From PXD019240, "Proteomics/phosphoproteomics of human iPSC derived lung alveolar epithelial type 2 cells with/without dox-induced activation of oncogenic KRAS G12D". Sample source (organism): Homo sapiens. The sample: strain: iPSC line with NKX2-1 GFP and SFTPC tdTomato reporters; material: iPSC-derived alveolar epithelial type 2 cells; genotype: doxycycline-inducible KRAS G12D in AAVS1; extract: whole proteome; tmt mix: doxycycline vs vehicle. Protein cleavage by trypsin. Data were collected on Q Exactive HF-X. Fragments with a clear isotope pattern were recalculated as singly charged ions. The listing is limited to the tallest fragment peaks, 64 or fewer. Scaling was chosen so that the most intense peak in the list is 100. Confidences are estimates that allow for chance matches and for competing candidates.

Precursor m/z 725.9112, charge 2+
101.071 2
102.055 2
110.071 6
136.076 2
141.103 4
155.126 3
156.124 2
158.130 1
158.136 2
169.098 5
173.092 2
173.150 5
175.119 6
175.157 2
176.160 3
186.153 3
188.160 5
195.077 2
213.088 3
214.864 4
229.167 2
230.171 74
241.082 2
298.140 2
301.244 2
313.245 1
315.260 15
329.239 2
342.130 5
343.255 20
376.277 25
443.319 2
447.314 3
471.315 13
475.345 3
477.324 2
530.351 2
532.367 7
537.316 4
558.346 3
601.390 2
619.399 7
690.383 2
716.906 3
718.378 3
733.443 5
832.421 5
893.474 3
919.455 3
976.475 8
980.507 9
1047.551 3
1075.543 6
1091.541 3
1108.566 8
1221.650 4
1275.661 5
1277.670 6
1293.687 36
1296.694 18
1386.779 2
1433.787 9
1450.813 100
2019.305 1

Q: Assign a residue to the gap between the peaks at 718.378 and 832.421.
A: With a residue mass of 114.043, asparagine (N) matches the gap of 114.043.

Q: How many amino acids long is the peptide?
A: 9 residues long.

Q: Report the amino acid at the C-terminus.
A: Residue: lysine (K).

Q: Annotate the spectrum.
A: 376.277 [y1] | 475.345 [y2] | 532.367 [y3] | 619.399 [y4] | 733.443 [y5] | 893.474 [y6] | 980.507 [y7] | 1108.566 [y8] | 343.255 [b1] | 471.315 [b2] | 558.346 [b3] | 718.378 [b4] | 832.421 [b5] | 919.455 [b6] | 976.475 [b7] | 1075.543 [b8] | 601.390 [y4-H2O] | 1091.541 [y8-NH3] | 315.260 [a1] | 443.319 [a2] | 530.351 [a3] | 690.383 [a4] | 1047.551 [a8] | 716.906 [precursor-H2O^2] | 1450.813 [precursor] | 101.071 [Q immonium] | 230.171 [whole tag]

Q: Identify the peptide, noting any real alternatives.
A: (+229.16)-IQSC(+57.02)NSGVK(+229.16) (prob. 99%)

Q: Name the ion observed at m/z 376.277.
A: The m/z 376.277 peak is y1, meaning the last residue (K), charge 1+.

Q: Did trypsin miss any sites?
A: No.

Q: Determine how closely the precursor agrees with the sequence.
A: That is an error of +4.3 ppm, since the calculated m/z is 725.9080.